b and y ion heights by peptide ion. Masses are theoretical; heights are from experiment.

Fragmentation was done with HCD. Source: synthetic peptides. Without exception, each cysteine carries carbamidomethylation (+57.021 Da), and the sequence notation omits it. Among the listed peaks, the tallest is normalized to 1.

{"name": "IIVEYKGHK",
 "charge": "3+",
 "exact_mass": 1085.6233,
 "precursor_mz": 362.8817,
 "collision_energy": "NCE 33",
 "mzs": [147.11, 227.18, 284.17, 316.68, 341.19, 381.20, 430.73, 469.29, 487.28, 632.35, 761.39, 860.46],
 "intensities": [0.310, 0.179, 0.246, 0.107, 0.623, 0.092, 0.360, 0.260, 0.094, 0.707, 1.000, 0.301],
 "ion": ["y1", "b2", "y2", "y5 2+", "y3", "y6 2+", "y7 2+", "y4", "y8 2+", "y5", "y6", "y7"]}

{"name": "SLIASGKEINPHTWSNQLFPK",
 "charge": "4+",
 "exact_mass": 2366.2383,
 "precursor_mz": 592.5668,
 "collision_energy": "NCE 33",
 "mzs": [147.11, 201.12, 244.17, 314.21, 385.24, 391.23, 504.32, 629.32, 632.66, 661.67, 677.85, 685.35, 723.05, 833.45, 1019.53, 1120.58],
 "intensities": [0.404, 0.771, 1.000, 0.072, 0.050, 0.198, 0.061, 0.118, 0.064, 0.088, 0.150, 0.292, 0.269, 0.162, 0.123, 0.134],
 "ion": ["y1", "b2", "y2", "b3", "b4", "y3", "y4", "y10 2+", "y16 3+", "y17 3+", "y11 2+", "y18 3+", "y19 3+", "y7", "y8", "y9"]}

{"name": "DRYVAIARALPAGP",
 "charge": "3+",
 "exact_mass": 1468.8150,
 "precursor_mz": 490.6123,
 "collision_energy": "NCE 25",
 "mzs": [116.07, 173.09, 244.13, 272.14, 303.16, 341.18, 359.70, 433.27, 435.20, 454.27, 473.27, 508.79, 534.27, 565.33, 599.85, 605.30, 613.85, 649.37, 677.88, 681.40, 718.39, 752.44, 865.53],
 "intensities": [0.384, 0.415, 0.006, 0.004, 0.003, 0.067, 0.002, 0.002, 0.002, 0.003, 0.016, 0.034, 0.005, 0.319, 0.003, 0.013, 0.012, 0.856, 1.000, 0.003, 0.003, 0.006, 0.003],
 "ion": ["y1", "y2", "y3", "b2", "b5 2+", "y4", "b6 2+", "y9 2+", "b3", "y5", "b8 2+", "b9 2+", "b4", "b10 2+", "y12 2+", "b5", "b11 2+", "b12 2+", "b13 2+", "y7", "b6", "y8", "y9"]}

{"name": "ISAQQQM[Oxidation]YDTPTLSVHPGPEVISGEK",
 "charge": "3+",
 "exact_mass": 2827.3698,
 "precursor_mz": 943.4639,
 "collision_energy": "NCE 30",
 "mzs": [147.11, 201.12, 333.18, 381.21, 400.22, 420.21, 506.77, 528.28, 533.29, 575.30, 632.36, 656.34, 668.35, 724.89, 803.37, 823.94, 858.46, 874.46, 915.48, 931.98, 1012.53, 1013.51, 1087.03, 1149.59, 1151.06, 1335.69, 1646.87],
 "intensities": [0.030, 0.134, 0.031, 0.035, 0.121, 0.162, 0.040, 0.107, 0.047, 0.046, 0.041, 0.041, 0.083, 0.038, 0.030, 0.369, 0.078, 0.308, 0.112, 0.277, 1.000, 0.635, 0.255, 0.192, 0.091, 0.106, 0.085],
 "ion": ["y1", "b2", "y3", "y7 2+", "b4", "y4", "y10 2+", "b5", "y5", "y11 2+", "y6", "b6", "y13 2+", "y14 2+", "b7", "y16 2+", "y8", "y17 2+", "y9", "y18 2+", "y10", "y19 2+", "y20 2+", "y11", "y21 2+", "y13", "y16"]}

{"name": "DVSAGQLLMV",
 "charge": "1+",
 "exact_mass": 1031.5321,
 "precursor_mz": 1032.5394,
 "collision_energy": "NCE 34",
 "mzs": [118.09, 215.10, 249.13, 302.13, 362.21, 373.17, 430.19, 475.29, 558.25, 603.35, 671.34, 784.42, 915.46],
 "intensities": [0.003, 0.298, 0.188, 0.311, 0.033, 0.224, 0.369, 0.018, 0.705, 0.009, 1.000, 0.205, 0.021],
 "ion": ["y1", "b2", "y2", "b3", "y3", "b4", "b5", "y4", "b6", "y5", "b7", "b8", "b9"]}

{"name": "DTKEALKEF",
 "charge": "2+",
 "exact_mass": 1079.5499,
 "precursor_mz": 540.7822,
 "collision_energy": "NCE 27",
 "mzs": [166.09, 217.08, 295.13, 345.18, 393.72, 423.22, 432.74, 458.24, 474.22, 483.27, 536.31, 545.26, 607.34, 658.34, 736.39, 786.44, 864.48, 915.48],
 "intensities": [0.186, 0.078, 0.100, 0.048, 0.015, 0.189, 0.469, 0.448, 0.101, 1.000, 0.102, 0.120, 0.171, 0.213, 0.305, 0.152, 0.087, 0.048],
 "ion": ["y1", "b2", "y2", "b3", "b7 2+", "y3", "y7 2+", "b8 2+", "b4", "y8 2+", "y4", "b5", "y5", "b6", "y6", "b7", "y7", "b8"]}

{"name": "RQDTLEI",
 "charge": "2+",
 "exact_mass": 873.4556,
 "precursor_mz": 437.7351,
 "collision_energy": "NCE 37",
 "mzs": [132.10, 251.12, 261.14, 285.17, 400.19, 501.24, 614.33, 743.37],
 "intensities": [0.700, 0.011, 0.011, 0.121, 0.901, 1.000, 0.417, 0.285],
 "ion": ["y1", "b4 2+", "y2", "b2", "b3", "b4", "b5", "b6"]}

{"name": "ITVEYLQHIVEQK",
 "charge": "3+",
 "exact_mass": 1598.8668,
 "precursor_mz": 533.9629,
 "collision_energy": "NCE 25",
 "mzs": [147.11, 215.14, 275.17, 308.69, 314.21, 377.22, 404.21, 441.25, 443.25, 492.76, 497.79, 503.28, 549.30, 579.32, 598.84, 606.31, 616.37, 643.84, 663.36, 693.37, 719.40, 727.39, 743.90, 753.43, 847.46, 881.48, 984.51, 994.57, 1097.60, 1157.63, 1196.67, 1286.67, 1325.71],
 "intensities": [0.029, 0.391, 0.067, 0.001, 0.006, 0.020, 0.044, 0.014, 0.014, 0.010, 0.048, 0.051, 0.004, 0.239, 0.002, 0.009, 0.029, 0.342, 0.002, 1.000, 0.001, 0.001, 0.631, 0.045, 0.001, 0.025, 0.008, 0.016, 0.001, 0.017, 0.001, 0.009, 0.001],
 "ion": ["y1", "b2", "y2", "y5 2+", "b3", "y6 2+", "y3", "y7 2+", "b4", "b8 2+", "y8 2+", "y4", "b9 2+", "y9 2+", "b10 2+", "b5", "y5", "y10 2+", "b11 2+", "y11 2+", "b6", "b12 2+", "y12 2+", "y6", "b7", "y7", "b8", "y8", "b9", "y9", "b10", "y10", "b11"]}

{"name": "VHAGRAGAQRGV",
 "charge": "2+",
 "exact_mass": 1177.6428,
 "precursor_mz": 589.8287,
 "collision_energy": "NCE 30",
 "mzs": [237.13, 308.17, 424.73, 436.25, 471.77, 502.78, 521.29, 531.29, 540.29, 587.33, 658.36],
 "intensities": [0.202, 0.064, 0.028, 0.022, 0.071, 0.313, 0.044, 0.045, 1.000, 0.032, 0.075],
 "ion": ["b2", "b3", "b9 2+", "y9 2+", "y10 2+", "b10 2+", "b5", "b11 2+", "y11 2+", "y6", "y7"]}